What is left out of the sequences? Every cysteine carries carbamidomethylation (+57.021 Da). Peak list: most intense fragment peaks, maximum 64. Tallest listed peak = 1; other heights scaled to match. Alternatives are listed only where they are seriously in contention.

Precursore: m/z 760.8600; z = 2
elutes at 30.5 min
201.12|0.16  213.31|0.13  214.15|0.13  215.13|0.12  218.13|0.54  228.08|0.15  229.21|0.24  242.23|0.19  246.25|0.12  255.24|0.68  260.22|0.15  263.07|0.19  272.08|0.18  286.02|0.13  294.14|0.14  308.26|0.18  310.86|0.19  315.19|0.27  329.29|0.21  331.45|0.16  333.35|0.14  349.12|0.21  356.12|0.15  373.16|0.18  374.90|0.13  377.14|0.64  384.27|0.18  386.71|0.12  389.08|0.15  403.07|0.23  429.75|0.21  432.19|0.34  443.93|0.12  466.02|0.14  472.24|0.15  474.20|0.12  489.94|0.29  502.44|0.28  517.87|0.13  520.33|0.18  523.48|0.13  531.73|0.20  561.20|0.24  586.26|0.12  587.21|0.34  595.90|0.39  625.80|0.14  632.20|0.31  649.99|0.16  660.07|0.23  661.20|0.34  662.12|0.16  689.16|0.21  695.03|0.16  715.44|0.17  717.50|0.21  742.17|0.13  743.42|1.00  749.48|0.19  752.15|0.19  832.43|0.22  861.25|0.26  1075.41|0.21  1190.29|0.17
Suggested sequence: GHNDHVGDTEQIAK 0.90
Monoisotopic mass: 1519.7015 Da
Mass error: +2.6 ppm
Explained intensity: 20%
Bonds covered: 5 of 13
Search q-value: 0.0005
Taxon: Bacillus subtilis
Peptide ends: one end was not made by the enzyme
Residues the ladder does not order: G1-H5, G7-D8, T9-Q11, A13-K14
Identified fragments: y2 +AK = 218.13 | y3 +I = 331.45 | y8 = 861.25 | b5 = 561.20 | b6 +V = 660.07 | b8 +GD = 832.43 | b11 +TEQ = 1190.29 | b11^2+ = 595.90 | y2-17 = 201.12 | a6 = 632.20 | precursor-18^2+ = 752.15

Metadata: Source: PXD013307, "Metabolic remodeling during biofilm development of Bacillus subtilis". The sample analysed here came from Bacillus subtilis subsp. subtilis NCIB 3610 = ATCC 6051 = DSM 10. The sample: strain: NCIB 3610; material: pellicle biofilm cells; time: 32 h. enzyme=trypsin. Fragmented using HCD. Fragment m/z values are accurate only to about 0.5.